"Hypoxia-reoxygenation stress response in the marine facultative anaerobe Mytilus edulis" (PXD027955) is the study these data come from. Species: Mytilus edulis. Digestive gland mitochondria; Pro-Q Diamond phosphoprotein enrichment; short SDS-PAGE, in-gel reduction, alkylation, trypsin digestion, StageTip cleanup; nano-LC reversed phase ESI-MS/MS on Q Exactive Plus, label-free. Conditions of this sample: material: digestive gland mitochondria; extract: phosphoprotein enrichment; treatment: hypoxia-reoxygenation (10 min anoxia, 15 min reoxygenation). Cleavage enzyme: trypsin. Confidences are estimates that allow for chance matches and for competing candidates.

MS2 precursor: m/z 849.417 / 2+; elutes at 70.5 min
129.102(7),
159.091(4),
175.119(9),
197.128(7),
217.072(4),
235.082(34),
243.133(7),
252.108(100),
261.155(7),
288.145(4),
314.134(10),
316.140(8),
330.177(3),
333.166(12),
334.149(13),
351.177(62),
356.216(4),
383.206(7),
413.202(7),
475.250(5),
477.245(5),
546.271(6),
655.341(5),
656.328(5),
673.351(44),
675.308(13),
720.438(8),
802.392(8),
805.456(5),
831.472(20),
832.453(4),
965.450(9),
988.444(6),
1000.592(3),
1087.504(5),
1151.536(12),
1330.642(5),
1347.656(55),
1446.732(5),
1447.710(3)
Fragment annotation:
  261.155 y2 +NK
  475.250 y4 +DV
  673.351 y6 +PT
  802.392 y7 +E
  965.450 y8 +Y
  1151.536 y9 +W
  1347.656 y11 +PV
  1446.732 y12 +V
  252.108 b2 +NH
  351.177 b3 +V
  129.102 y1-H2O
  655.341 y6-H2O
  656.328 y6-NH3
  235.082 b2-NH3
  333.166 b3-H2O
  334.149 b3-NH3
  197.128 internal-VP
  314.134 internal-PTD
  383.206 internal-PVW
  413.202 internal-PTDV
  546.271 internal-PVWY
  675.308 internal-PVWYE
  159.091 immonium W
Sequence: NHVPVWYEPTDVNK - 0.99
Modifications: none
Chemical formula: C78H112N20O23
Calculated monoisotopic mass: 1696.8209 Da
Matched intensity: 81%
Bond coverage: 8 of 13
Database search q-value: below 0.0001
Protein's organism: Mytilus edulis
Precursor neutral mass: 1696.819 Da
Residues whose order the peaks leave open: N1-H2, P4-V5, P9-T10, D11-V12, N13-K14